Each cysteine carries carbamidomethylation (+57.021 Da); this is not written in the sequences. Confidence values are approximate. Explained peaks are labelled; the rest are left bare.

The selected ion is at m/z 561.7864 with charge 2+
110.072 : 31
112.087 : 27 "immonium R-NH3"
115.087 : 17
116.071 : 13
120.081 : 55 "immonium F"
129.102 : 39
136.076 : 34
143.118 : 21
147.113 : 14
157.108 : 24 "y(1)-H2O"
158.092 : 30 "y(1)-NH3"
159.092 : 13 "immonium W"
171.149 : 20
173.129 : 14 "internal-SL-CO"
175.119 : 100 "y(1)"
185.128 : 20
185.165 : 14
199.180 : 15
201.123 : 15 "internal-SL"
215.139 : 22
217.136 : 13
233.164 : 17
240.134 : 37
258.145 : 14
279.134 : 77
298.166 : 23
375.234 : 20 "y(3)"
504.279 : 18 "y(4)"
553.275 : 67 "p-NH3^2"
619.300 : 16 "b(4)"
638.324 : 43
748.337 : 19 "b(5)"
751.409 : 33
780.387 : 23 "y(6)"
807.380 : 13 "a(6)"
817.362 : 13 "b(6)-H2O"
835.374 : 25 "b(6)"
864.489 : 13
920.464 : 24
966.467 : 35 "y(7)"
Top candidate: RWFEESLR, probability 99%
PTMs: none; Elemental formula: C51H75N15O14; Explained intensity: 49%; Bond coverage: 6 of 7; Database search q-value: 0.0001; Measured neutral mass: 1121.558 Da; Order not fixed by the main ion series: F3-E4

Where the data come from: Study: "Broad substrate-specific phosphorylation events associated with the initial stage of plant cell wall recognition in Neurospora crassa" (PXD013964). Species: Neurospora crassa. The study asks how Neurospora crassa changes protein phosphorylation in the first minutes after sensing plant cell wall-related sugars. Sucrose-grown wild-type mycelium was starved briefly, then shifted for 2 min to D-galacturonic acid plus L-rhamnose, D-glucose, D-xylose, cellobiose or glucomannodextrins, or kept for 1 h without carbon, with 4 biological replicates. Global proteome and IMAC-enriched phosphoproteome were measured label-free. Recorded for this sample: strain: FGSC 2489; genotype: wild type; medium: Vogel's salts, pre-grown on 2% sucrose; treatment: glucomannodextrins; dose: 2 mM; time: 2 minute. The proteins were cleaved with trypsin. Source instrument: Q Exactive.